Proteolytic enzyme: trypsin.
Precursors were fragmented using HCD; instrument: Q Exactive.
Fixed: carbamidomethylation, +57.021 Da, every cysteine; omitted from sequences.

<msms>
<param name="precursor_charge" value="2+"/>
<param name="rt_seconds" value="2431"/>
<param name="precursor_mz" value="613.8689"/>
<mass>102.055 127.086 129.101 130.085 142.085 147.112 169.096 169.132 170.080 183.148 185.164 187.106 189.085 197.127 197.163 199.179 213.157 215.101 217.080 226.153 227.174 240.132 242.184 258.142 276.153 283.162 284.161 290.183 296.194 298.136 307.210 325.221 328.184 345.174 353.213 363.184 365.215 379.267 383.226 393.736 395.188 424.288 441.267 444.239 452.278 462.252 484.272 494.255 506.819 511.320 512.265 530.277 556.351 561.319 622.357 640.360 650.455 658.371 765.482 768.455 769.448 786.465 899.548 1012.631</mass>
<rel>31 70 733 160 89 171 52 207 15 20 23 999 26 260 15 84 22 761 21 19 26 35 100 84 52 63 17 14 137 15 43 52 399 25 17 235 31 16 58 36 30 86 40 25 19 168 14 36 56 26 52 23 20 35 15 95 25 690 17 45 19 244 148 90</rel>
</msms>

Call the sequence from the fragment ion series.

The neutral mass of the precursor (m/z 613.8689, 2+) is 1225.723 Da.

We read the y series from the C-terminus, starting from water plus a proton (19.018):
y1 147.112: +128.094 = K
y2 276.153: +129.041 = E
y3 363.184: +87.031 = S
y4 462.252: +99.068 = V
y5 561.319: +99.067 = V
y6 658.371: +97.052 = P
y7 786.465: +128.094 = K
y8 899.548: +113.083 = L/I
y9 1012.631: +113.083 = L/I
Final y -> MH+: 214.10 = a gap consistent with D + V

Reading the b ions from the N-terminus, with a proton (1.007) as the start:
b2 215.101: +214.094 = a gap consistent with D + V
b3 328.184: +113.083 = L/I
b4 441.267: +113.083 = L/I
b(n) 765.482: +324.215 = an unread stretch

Reading, N- to C-terminus: <gap 214.094>LLKPVVSEK (unresolved stretches are given as masses). Read L as L or I.

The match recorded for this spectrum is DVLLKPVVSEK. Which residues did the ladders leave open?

214.094: DV, 214.095 by calculation
Whole peptide: calculated 1225.728 Da, measured 1225.723.

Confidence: 0.99
Assignments: 147.112 (y(1)+); 276.153 (y(2)+); 363.184 (y(3)+); 462.252 (y(4)+); 561.319 (y(5)+); 658.371 (y(6)+); 786.465 (y(7)+); 393.736 (y(7)++); 899.548 (y(8)+); 1012.631 (y(9)+); 506.819 (y(9)++); 556.351 (y(10)++); 215.101 (b(2)+); 328.184 (b(3)+); 441.267 (b(4)+); 765.482 (b(7)+); 129.101 (y(1)-H2O+); 130.085 (y(1)-NH3+); 258.142 (y(2)-H2O+); 345.174 (y(3)-H2O+); 444.239 (y(4)-H2O+); 640.360 (y(6)-H2O+); 768.455 (y(7)-H2O+); 187.106 (a(2)+); 169.132 (PV-CO internal); 185.164 (VL-CO internal); 189.085 (SE-CO internal); 197.127 (PV internal); 199.179 (LL-CO internal); 213.157 (VL internal); 217.080 (SE internal); 226.153 (KP internal); 227.174 (LL internal); 242.184 (LK internal); 296.194 (PVV internal); 325.221 (KPV internal); 383.226 (PVVS internal); 424.288 (KPVV internal); 512.265 (PVVSE internal); 102.055 (imm. E)